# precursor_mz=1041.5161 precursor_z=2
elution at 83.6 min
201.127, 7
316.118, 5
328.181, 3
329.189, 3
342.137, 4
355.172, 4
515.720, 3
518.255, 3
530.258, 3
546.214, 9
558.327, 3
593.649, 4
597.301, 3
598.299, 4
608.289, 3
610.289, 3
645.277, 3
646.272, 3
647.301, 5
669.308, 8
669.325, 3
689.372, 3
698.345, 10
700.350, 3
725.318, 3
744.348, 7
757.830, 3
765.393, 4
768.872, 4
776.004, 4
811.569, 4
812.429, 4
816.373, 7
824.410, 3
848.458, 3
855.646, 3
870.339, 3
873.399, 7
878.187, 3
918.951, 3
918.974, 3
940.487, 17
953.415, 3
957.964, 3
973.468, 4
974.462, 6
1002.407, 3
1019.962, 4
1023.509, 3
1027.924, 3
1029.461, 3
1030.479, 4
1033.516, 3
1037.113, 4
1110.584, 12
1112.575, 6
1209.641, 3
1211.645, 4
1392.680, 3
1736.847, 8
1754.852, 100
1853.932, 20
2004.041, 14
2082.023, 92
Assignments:
y5: 597.30
y6 +T: 698.35
y8 +EI: 940.49
y10 +GL: 1110.58
y11 +V: 1209.64
y16: 1754.85
y17 +V: 1853.93
b3 +VEV: 328.18
b6 +PED: 669.31
b7 +F: 816.37
b8 +G: 873.40
y3-H2O: 329.19
y16-H2O: 1736.85
y17-NH3²⁺: 918.95
a2: 201.13
p: 2082.02
Possible peptides:
* VEVPEDFGVGLEITSYTAR: 0.99
Formula: C93H144N22O32 | Calculated monoisotopic mass: 2081.0317 Da | Mass error: -6.7 ppm | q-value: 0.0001 | From protein: Cadherin-1 (CDH1, Q6R8F2) | Residues: 493-511 | Taxon: Bos taurus | Measured neutral mass: 2081.018 Da | Order taken from the database: V1-E2, P4-D6, G10-L11, E12-I13, S15-R19

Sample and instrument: The sample analysed here came from Bos taurus. The study follows proteome changes across preimplantation development of bovine embryos produced in vivo in superovulated, inseminated donor cows. Pools of embryos at successive stages (8-12 cell, morula, compact morula, blastocyst in these runs) were compared by label-free spectral counting, with pairwise comparisons between consecutive stages. Sample conditions: strain: Holstein (donor dams); material: pooled embryos; setting: developed in vivo; time: blastocyst. Protein cleavage by trypsin. Spectra from timsTOF Pro.